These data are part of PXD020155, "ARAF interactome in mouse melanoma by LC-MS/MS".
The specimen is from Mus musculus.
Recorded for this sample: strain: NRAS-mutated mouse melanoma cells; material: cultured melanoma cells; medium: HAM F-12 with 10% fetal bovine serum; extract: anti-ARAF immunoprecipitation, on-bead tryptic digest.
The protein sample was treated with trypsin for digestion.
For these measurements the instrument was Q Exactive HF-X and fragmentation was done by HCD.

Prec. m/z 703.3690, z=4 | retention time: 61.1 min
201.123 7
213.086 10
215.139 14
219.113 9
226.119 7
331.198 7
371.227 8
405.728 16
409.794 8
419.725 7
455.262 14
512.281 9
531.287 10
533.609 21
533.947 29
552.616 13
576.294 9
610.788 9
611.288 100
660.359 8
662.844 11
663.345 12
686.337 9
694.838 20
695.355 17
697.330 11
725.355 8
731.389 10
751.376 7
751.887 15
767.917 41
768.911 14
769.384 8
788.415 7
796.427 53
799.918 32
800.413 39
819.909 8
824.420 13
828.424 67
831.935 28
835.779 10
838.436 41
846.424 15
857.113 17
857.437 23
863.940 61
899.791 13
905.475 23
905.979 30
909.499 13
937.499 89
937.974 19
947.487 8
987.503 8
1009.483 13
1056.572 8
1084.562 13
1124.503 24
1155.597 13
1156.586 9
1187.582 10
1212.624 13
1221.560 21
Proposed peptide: LEDGRGPLVFAGPIFM[+15.9949]NHREQALAR
Estimated confidence: 90%
Modifications: oxidation on M16; Error: +0.8 ppm; Backbone bonds with an ion: 9 of 24; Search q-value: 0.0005; From protein: E3 ubiquitin-protein ligase MYCBP2 (Mycbp2, Q7TPH6); Residues: 872-896; Precursor neutral mass: 2809.447 Da; Residues whose order the peaks leave open: E2-P7, F15-R25
Annotation: y11^2 (694.84) | y12^2 (751.38) | y13^2 (799.92) | y13^3 (533.61) | y14^2 (828.42) | y14^3 (552.62) | y15^2 (863.94) | y15^3 (576.29) | y24^3 (899.79) | b7 (725.36) | b8 (838.44) | b8^2 (419.73) | b9 (937.50) | b10 (1084.56) | b11 (1155.60) | b12 (1212.62) | y11-CH4SO^2 (662.84) | y11-NH3^2 (686.34) | y14-NH3^2 (819.91) | y15-CH4SO^2 (831.94) | b6-NH3 (611.29) | a2 (215.14) | a10 (1056.57) | int FA (219.11) | int AGP (226.12) | y13^3 iso1 (533.95) | y11-CH4SO^2 iso1 (663.35) | y13^2 iso1 (800.41)